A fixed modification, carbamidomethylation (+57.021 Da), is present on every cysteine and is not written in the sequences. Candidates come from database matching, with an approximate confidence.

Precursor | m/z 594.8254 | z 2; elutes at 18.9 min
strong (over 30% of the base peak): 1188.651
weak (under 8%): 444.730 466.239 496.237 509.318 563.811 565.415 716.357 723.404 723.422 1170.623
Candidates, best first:
  RAPLAVDYQR 60%
What each peak is: 466.239 y3 | 509.318 b5 | 723.422 b7 | 1188.651 precursor

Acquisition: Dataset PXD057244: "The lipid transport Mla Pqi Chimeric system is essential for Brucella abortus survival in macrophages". Species: Brucella abortus. The study characterises Mpc, a lipid transport complex with homology to the Mla and Pqi systems, in Brucella abortus, looking at its roles in envelope stress tolerance, macrophage survival and outer membrane vesicle lipid composition. This proteomics dataset is a Strep-tag pull-down of MpcA from a strain carrying chromosomal MpcA-StrepTag, used to identify its interaction partners. Sample details: material: cell lysate; extract: Strep-tag affinity pull-down of MpcA (MagStrep XT beads). The digest was prepared with trypsin. These spectra were measured on timsTOF Pro.